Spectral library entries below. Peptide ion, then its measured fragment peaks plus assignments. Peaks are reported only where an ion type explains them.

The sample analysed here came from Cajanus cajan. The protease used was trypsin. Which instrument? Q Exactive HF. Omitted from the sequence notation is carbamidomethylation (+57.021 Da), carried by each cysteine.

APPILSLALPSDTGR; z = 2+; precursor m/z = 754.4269
* 141.102 -> 3044 (a2)
* 169.097 -> 2668 (b2)
* 175.119 -> 529 (y1)
* 183.150 -> 1221 (PI-CO internal)
* 185.128 -> 283 (LA internal)
* 201.123 -> 338 (LS internal)
* 211.144 -> 1512 (PI internal)
* 266.149 -> 2462 (b3)
* 308.196 -> 1381 (PPI internal)
* 324.227 -> 455 (PIL internal)
* 333.188 -> 3718 (y3)
* 351.238 -> 1348 (a4)
* 379.233 -> 1561 (b4)
* 421.280 -> 2622 (PPIL internal)
* 464.324 -> 503 (a5)
* 492.318 -> 1320 (b5)
* 508.312 -> 390 (PPILS internal)
* 579.347 -> 401 (b6)
* 615.270 -> 330 (y6-NH3)
* 632.299 -> 5454 (y6)
* 692.435 -> 396 (b7)
* 718.909 -> 3752 (y14++)
* 745.383 -> 2793 (y7)
* 763.470 -> 977 (b8)
* 816.421 -> 5381 (y8)
* 929.507 -> 2430 (y9)
* 998.522 -> 292 (y10-H2O)
* 1016.537 -> 8521 (y10)
* 1129.620 -> 5562 (y11)
* 1242.702 -> 1306 (y12)
* 1339.756 -> 10000 (y13)
Estimated probability: 0.99

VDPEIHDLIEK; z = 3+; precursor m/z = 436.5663
* 130.086 -> 6583 (y1-NH3)
* 147.113 -> 9139 (y1)
* 187.108 -> 9890 (a2)
* 215.103 -> 5628 (b2)
* 258.145 -> 8712 (y2-H2O)
* 276.155 -> 4816 (y2)
* 342.129 -> 3424 (DPE internal)
* 366.177 -> 7456 (IHD internal)
* 377.708 -> 3184 (y6++)
* 479.261 -> 6932 (IHDL internal)
* 495.221 -> 2453 (EIHD internal)
* 502.322 -> 3579 (y4)
* 547.298 -> 4256 (y9++)
* 592.272 -> 8317 (PEIHD internal)
* 617.350 -> 4777 (y5)
* 705.357 -> 6447 (PEIHDL internal)
* 754.409 -> 10000 (y6)
* 867.493 -> 4890 (y7)
* 996.538 -> 3628 (y8)
Estimated probability: 0.99